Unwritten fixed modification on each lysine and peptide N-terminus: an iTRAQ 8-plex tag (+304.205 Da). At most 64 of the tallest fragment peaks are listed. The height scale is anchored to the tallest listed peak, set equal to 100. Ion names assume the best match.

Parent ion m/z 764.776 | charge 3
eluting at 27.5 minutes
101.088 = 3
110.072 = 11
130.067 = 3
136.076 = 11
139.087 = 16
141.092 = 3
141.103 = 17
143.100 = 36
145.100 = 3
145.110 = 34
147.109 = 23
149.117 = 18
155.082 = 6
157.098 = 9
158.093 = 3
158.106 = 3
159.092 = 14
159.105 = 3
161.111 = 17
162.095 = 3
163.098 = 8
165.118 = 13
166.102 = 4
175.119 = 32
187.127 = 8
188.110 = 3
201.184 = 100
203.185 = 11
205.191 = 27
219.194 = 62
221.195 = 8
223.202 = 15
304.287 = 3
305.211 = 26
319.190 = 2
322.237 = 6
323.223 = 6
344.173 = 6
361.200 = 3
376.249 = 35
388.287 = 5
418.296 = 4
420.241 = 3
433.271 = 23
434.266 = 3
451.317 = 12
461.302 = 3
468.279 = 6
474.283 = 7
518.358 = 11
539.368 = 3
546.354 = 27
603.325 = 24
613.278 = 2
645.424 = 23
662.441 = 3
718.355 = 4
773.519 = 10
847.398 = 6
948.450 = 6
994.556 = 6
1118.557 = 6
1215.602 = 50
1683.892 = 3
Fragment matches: 175.119 y1 +R, 361.200 y2 +W, 474.283 y3 +L, 603.325 y4 +E, 718.355 y5 +D, 847.398 y6 +E, 948.450 y7 +T, 1118.557 y9 +GL, 1215.602 y10 +P, 376.249 b1 +A, 433.271 b2 +G, 546.354 b3 +I, 645.424 b4 +V, 539.368 b5(2+) +K, 158.093 y1-17, 344.173 y2-17, 518.358 a3, 159.092 Imm-W, 305.211 whole tag
Rank 1: AGIVKPGLTEDELWR (confidence 99%)
Monoisotopic mass: 2291.3099 Da
Matched intensity: 36%
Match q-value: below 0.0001
Organism: Acanthochromis polyacanthus
Order not shown by the fragments: G7-L8

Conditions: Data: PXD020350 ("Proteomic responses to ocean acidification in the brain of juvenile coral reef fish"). The specimen is from Acanthochromis polyacanthus. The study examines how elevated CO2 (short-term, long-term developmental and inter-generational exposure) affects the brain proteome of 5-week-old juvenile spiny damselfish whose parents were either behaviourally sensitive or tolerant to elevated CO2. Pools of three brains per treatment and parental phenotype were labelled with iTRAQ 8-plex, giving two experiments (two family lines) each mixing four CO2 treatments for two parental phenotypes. Recorded for this sample: material: whole brain; time: juvenile, 5 weeks old; extract: protein, tryptic peptides, SCX fractionated; mixed channels: control and elevated CO2 (short-term, long-term, inter-generational) for sensitive and tolerant parental phenotypes. The peptides result from digestion with trypsin. Instrument of acquisition: Q Exactive HF.